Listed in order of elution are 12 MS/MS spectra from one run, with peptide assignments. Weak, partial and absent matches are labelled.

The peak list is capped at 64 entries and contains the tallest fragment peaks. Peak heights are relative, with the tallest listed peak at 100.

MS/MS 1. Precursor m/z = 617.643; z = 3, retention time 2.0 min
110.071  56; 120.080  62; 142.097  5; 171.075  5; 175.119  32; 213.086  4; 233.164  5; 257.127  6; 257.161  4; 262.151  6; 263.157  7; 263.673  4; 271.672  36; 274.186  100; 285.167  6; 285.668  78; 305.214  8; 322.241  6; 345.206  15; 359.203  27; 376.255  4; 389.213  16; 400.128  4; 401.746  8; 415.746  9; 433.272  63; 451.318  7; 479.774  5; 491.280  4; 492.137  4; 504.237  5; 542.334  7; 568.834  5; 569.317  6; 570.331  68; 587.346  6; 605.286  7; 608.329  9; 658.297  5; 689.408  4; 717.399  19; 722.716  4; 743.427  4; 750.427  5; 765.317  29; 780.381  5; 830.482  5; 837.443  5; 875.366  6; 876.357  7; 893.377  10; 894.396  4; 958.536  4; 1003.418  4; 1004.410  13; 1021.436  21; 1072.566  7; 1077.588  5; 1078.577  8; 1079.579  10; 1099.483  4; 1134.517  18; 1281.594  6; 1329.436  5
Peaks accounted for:
y1 175.119
y2 274.186
y3 389.213
y4 504.237
y5 605.286
y6 765.317
y7 893.377
y8 1021.436
y9 1134.517
y10 1281.594
b1 433.272
b2 570.331
b2(2+) 285.668
b3 717.399
b3(2+) 359.203
b4 830.482
b4(2+) 415.746
b5 958.536
b5(2+) 479.774
y2-17 257.161
y7-18 875.366
y7-17 876.357
y8-18 1003.418
y8-17 1004.410
a2 542.334
a3 689.408
internal-C[Carbamidomethyl]TDD 492.137
imm. H 110.071
imm. F 120.080
intact tag 305.214
Proposed peptide: [TMTpro]-QHFIQQC[Carbamidomethyl]TDDVR (0.99)
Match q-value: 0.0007; Protein match: Coactosin-like protein (COTL1, Q14019); Order not fixed by the main ion series: none

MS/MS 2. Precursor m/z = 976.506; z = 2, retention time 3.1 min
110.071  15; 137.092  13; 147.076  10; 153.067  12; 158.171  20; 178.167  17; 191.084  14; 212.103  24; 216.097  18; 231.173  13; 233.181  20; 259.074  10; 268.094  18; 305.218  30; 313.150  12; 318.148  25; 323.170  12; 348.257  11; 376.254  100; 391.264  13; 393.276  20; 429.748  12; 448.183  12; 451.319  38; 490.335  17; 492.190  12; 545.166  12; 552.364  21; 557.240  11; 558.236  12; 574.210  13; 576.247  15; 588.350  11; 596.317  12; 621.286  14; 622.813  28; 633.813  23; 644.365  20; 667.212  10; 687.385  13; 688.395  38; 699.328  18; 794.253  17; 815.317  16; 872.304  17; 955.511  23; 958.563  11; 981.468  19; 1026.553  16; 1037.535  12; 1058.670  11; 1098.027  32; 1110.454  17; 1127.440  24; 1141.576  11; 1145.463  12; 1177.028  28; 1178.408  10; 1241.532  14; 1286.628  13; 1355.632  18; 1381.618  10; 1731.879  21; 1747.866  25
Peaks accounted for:
y1 451.319
y2 552.364
y6 955.511
y7 1026.553
y8 1141.576
b1 376.254
y9-18 1286.628
a1 348.257
Proposed peptide: [TMTpro]-ARDYDAMGSQTK[TMTpro] selected as M+1 (0.90)
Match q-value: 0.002; Protein match: RuvB-like 2 (RUVBL2, Q9Y230); Order not fixed by the main ion series: R2-Y4, M7-Q10

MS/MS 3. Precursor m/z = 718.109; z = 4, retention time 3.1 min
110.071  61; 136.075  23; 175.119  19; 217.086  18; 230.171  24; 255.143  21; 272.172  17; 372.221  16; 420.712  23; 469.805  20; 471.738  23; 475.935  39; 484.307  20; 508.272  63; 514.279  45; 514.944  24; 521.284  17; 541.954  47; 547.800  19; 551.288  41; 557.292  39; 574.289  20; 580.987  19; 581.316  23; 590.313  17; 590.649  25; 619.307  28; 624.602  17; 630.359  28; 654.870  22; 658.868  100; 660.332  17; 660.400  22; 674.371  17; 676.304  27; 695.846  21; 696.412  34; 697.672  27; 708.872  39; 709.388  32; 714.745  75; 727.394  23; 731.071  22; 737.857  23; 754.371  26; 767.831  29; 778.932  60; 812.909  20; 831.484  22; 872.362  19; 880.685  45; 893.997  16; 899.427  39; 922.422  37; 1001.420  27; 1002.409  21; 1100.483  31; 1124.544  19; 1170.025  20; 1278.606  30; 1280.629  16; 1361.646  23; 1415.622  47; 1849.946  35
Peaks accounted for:
y1 175.119
y2 272.172
y6 872.362
y7 1001.420
y8 1100.483
y11 1415.622
b3(2+) 484.307
b5(2+) 630.359
b6(2+) 658.868
b7(2+) 727.394
b8(3+) 514.279
b9(3+) 557.292
b10(3+) 590.313
y2-17 255.143
y12-18(2+) 767.831
imm. H 110.071
imm. Y 136.075
b10(3+) M+1 590.649
Proposed peptide: [TMTpro]-TK[TMTpro]EEYGHSEVVEYYC[Carbamidomethyl]NPR selected as M+1 (0.99)
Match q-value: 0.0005; Protein match: Complement factor H (CFH, P08603); Order not fixed by the main ion series: T1-E3, E4-Y5, Y13-N16

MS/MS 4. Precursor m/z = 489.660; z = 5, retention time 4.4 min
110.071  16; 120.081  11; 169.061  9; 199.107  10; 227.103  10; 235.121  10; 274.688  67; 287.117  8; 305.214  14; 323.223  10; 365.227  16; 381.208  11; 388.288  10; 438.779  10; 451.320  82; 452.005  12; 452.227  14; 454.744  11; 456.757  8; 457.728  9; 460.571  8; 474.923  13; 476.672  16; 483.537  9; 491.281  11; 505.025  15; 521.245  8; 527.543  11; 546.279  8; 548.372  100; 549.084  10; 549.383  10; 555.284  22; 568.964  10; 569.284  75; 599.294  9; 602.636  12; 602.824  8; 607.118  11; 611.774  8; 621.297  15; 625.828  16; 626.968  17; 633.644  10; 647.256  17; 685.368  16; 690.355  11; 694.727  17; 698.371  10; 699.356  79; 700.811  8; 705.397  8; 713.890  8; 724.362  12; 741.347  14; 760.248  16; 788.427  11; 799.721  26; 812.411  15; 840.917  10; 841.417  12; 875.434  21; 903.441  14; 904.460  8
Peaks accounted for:
y1 451.320
y2 548.372
y2(2+) 274.688
b2 491.281
b7 903.441
b9(2+) 569.284
b10(2+) 625.828
b11(2+) 699.356
b13(2+) 812.411
b14(2+) 840.917
y10-18(2+) 713.890
b11-18(2+) 690.355
b15-18(2+) 875.434
internal-PE-28 199.107
internal-PE 227.103
internal-PH 235.121
imm. H 110.071
imm. F 120.081
intact tag 305.214
b14(2+) M+1 841.417
Proposed peptide: [TMTpro]-GEGGT[Dehydrated]TNPHIFPEGSEPK[TMTpro] (0.40); alternatively [TMTpro]-GEGGTT[Dehydrated]NPHIFPEGSEPK[TMTpro] (0.40); alternatively something unlisted (0.20)
These differ only in where the modification sits.
Protein match: Ubiquitin thioesterase OTUB1 (OTUB1, Q96FW1)

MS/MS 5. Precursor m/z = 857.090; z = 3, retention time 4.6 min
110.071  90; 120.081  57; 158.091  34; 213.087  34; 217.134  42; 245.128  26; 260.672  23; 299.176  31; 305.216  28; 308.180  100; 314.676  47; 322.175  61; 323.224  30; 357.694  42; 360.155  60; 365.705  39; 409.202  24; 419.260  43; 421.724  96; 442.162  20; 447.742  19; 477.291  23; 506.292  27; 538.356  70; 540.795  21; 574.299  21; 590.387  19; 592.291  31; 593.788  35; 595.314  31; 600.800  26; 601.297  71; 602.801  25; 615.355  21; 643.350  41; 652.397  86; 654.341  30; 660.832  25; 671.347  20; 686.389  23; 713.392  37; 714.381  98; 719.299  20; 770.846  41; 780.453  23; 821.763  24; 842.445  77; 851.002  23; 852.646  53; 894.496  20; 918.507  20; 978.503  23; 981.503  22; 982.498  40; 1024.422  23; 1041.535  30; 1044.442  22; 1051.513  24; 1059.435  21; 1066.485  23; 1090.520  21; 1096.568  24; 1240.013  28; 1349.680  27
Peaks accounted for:
y2 538.356
y3 652.397
y4 780.453
y5 894.496
b1 419.260
b2 506.292
b3 643.350
b3(2+) 322.175
b4 714.381
b4(2+) 357.694
b5 842.445
b5(2+) 421.724
b8(2+) 601.297
y2-18(2+) 260.672
y8-17(2+) 602.801
b8-18(2+) 592.291
a3 615.355
a4 686.389
internal-PD 213.087
internal-PF-28 217.134
internal-PF 245.128
internal-PFD 360.155
internal-PFDFPD 719.299
imm. H 110.071
imm. F 120.081
intact tag 305.216
Proposed peptide: [TMTpro]-NSHAQPFDFPDDNQNSK[TMTpro] (0.99)
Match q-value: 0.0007; Protein match: Gap junction alpha-1 protein (GJA1, P17302); Order not fixed by the main ion series: P6-D8, F9-D12, S16-K17

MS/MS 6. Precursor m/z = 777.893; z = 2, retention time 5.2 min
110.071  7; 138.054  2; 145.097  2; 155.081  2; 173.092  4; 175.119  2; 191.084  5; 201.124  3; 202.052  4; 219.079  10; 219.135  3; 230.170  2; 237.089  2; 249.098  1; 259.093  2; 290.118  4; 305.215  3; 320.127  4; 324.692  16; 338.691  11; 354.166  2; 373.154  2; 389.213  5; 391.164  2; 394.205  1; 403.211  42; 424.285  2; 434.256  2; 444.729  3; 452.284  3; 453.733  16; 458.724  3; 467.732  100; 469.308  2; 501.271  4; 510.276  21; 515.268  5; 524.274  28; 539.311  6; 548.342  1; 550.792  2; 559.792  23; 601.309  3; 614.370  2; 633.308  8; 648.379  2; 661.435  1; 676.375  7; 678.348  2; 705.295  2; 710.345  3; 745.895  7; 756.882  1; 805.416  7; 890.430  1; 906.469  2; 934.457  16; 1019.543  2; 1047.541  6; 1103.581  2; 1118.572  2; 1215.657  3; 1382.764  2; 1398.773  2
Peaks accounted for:
y2 219.135
b1 452.284
b2 539.311
b3 676.375
b4 805.416
b5 934.457
b5(2+) 467.732
b6 1047.541
b6(2+) 524.274
b7 1118.572
b7(2+) 559.792
b8(2+) 633.308
y2-18 201.124
b5-18(2+) 458.724
b6-18(2+) 515.268
b7-18(2+) 550.792
b10-18(2+) 710.345
a1 424.285
a3 648.379
a6 1019.543
prec-64(2+) 745.895
internal-AT-28 145.097
internal-AT-18 155.081
internal-AT 173.092
internal-AM[Oxidation]-28 191.084
internal-AM[Oxidation] 219.079
internal-EE 259.093
internal-AM[Oxidation]A 290.118
internal-M[Oxidation]AT 320.127
internal-AM[Oxidation]AT 391.164
imm. H 110.071
intact tag 305.215
Proposed peptide: [TMTpro]-FSHEEIAM[Oxidation]ATV (0.99)
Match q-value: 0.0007; Protein match: Fructose-bisphosphate aldolase A (ALDOA, P04075); Order not fixed by the main ion series: T10-V11

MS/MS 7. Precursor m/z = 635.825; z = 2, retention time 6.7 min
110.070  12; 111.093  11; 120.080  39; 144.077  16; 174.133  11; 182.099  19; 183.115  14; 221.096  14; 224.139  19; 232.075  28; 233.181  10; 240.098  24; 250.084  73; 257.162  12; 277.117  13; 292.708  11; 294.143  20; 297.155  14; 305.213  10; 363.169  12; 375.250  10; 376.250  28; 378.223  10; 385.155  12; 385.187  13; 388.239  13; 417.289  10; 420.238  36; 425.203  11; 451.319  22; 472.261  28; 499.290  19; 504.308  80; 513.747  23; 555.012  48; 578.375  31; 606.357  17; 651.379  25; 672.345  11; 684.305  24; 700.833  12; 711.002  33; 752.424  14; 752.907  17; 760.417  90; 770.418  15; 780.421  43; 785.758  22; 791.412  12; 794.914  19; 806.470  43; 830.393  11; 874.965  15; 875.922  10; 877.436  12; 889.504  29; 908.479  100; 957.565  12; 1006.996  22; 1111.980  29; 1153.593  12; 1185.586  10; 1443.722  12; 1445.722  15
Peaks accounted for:
y2 250.084
y3 363.169
b1 376.250
b2 504.308
b3 651.379
b4 780.421
b5 908.479
y2-18 232.075
a4 752.424
imm. F 120.080
intact tag 305.213
Proposed peptide: [TMTpro]-AQFEQLC[Carbamidomethyl]A (0.99)
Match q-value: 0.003; Protein match: Heat shock 70 kDa protein 4L (HSPA4L, O95757); Order not fixed by the main ion series: C7-A8

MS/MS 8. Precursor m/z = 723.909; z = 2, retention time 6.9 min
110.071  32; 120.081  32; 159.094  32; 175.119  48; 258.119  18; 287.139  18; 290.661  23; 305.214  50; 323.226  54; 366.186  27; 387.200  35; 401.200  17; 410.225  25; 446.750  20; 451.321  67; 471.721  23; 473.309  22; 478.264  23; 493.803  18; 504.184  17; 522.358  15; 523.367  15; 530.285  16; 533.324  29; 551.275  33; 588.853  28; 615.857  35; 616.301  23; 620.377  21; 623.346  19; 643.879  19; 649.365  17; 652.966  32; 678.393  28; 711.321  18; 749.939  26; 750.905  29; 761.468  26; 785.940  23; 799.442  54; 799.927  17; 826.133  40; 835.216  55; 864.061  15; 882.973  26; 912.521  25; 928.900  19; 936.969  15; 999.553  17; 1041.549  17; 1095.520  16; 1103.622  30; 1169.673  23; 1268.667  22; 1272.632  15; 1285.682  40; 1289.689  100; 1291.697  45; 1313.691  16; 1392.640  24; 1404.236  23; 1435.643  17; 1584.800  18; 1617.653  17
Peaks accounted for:
y1 175.119
y3 387.200
y7 799.442
y8 912.521
y9 1041.549
b4 761.468
intact tag 305.214
Proposed peptide: [TMTpro]-TEILGIEPDR (0.80); alternatively something unlisted (0.20)

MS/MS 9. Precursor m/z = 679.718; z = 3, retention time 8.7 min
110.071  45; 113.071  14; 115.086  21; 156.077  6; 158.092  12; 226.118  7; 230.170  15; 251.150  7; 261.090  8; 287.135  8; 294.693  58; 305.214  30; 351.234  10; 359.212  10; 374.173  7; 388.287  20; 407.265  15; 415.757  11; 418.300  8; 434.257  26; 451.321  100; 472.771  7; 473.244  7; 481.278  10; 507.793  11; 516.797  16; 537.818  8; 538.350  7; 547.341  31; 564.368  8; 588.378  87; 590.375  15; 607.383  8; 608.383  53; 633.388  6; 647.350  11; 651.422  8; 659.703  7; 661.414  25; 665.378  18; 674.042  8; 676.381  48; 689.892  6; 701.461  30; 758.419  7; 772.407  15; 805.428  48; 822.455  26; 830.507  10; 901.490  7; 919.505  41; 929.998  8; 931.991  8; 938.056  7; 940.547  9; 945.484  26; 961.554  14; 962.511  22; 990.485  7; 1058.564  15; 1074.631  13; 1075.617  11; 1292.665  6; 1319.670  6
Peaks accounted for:
y1 451.321
y2 588.378
y2(2+) 294.693
y3 701.461
y3(2+) 351.234
y4 830.507
y4(2+) 415.757
y5 961.554
y5(2+) 481.278
b1 434.257
b2 547.341
b3 676.381
b4 805.428
internal-LH 251.150
internal-ME 261.090
internal-IME 374.173
imm. H 110.071
intact tag 305.214
Proposed peptide: [TMTpro]-ELEERIMELHK[TMTpro] selected as M+2 (0.90)
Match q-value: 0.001; Protein match: Band 4.1-like protein 1 (EPB41L1, Q9H4G0); Order not fixed by the main ion series: R5-I6

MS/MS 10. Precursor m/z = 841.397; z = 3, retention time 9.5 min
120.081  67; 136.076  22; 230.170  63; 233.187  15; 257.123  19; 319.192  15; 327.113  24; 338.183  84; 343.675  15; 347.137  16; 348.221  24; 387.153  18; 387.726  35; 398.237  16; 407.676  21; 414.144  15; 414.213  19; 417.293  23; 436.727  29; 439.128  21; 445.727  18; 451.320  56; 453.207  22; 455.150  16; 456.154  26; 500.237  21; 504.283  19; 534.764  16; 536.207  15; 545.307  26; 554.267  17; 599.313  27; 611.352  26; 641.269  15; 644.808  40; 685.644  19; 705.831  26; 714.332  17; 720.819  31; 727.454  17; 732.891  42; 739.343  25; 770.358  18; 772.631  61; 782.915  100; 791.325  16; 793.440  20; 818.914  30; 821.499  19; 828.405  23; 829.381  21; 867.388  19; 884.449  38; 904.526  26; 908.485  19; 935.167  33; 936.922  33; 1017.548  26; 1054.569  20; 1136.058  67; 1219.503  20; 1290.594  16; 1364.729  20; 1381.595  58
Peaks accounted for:
y2 338.183
y3 453.207
y7 867.388
y12 1381.595
b5 793.440
b7 1054.569
imm. F 120.081
imm. Y 136.076
Proposed peptide: [TMTpro]-ISSSNNFSPSC[Carbamidomethyl]VAEGLDDYR (0.65); alternatively something unlisted (0.35)

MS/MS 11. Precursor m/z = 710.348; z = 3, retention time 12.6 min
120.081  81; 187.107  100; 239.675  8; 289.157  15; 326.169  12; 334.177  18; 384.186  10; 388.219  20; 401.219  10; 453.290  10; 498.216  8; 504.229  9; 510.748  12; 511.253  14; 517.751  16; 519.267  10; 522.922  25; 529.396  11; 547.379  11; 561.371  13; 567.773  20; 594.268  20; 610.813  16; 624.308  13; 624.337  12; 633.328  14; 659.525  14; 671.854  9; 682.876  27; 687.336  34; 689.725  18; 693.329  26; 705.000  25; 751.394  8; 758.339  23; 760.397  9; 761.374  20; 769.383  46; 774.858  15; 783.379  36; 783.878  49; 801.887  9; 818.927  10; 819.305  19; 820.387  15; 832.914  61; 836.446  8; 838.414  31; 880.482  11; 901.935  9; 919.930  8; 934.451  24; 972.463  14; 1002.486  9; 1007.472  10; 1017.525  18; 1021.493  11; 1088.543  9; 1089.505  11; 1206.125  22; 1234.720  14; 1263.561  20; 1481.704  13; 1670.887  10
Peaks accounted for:
y2 187.107
y3 334.177
b6(2+) 510.748
b7(2+) 567.773
b8(2+) 624.308
b11(2+) 783.379
b12(2+) 832.914
b6-18 1002.486
b11-17(2+) 774.858
imm. F 120.081
b6(2+) M+1 511.253
b11(2+) M+1 783.878
Proposed peptide: [TMTpro]-RDEDAENLGNFVMFPA (0.90)
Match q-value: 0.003; Protein match: Sodium/potassium-transporting ATPase subunit beta-2 (ATP1B2, P14415); Order not fixed by the main ion series: R1-E6, G9-F11, P15-A16

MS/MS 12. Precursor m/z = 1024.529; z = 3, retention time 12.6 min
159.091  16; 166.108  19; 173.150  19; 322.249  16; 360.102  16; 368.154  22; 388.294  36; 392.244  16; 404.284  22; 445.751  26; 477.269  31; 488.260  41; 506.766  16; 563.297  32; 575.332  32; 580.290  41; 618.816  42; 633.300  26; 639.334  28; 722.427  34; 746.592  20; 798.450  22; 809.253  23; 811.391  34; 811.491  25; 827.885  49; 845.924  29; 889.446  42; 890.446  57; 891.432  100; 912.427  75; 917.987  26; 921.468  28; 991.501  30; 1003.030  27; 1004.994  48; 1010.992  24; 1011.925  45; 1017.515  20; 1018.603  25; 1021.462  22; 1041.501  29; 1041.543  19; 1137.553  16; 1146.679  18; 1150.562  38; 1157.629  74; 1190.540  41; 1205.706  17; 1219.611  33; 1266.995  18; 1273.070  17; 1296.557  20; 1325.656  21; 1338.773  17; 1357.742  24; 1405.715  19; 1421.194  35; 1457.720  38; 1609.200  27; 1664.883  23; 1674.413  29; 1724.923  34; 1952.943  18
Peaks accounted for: no ion series assigned
Proposed peptide: unassigned

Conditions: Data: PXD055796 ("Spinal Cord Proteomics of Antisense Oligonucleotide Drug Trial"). The sample was sourced from Homo sapiens. Conditions of this sample: run type: fraction series; material: spinal cord tissue; extract: high-pH reversed-phase peptide fraction; fraction: 62. For digestion, trypsin was used. Run on Orbitrap Astral, fragmented with HCD.